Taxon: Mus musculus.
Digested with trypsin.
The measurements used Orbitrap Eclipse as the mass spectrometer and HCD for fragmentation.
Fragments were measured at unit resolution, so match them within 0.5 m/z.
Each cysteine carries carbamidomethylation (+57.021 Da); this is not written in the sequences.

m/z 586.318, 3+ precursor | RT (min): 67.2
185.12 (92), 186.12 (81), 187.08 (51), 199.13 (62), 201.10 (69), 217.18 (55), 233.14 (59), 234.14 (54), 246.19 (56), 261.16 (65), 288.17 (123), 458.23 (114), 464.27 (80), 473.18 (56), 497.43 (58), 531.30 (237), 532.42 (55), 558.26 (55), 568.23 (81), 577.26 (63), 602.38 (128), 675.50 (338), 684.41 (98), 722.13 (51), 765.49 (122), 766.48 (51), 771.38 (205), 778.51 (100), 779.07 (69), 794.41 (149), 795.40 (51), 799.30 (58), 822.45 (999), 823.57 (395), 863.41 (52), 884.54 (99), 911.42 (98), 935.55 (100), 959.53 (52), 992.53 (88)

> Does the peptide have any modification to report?
Nope.

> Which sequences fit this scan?
#1 RFLGSGGFIGYAPSLSK | 99%

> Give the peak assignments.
{"531.30": "y5", "602.38": "y6 +A", "765.49": "y7 +Y", "675.50": "b7", "992.53": "b10 +FIG", "217.18": "y2-NH3", "822.45": "y8 or b8", "935.55": "y9 or b9", "532.42": "y5 13C", "766.48": "y7 13C"}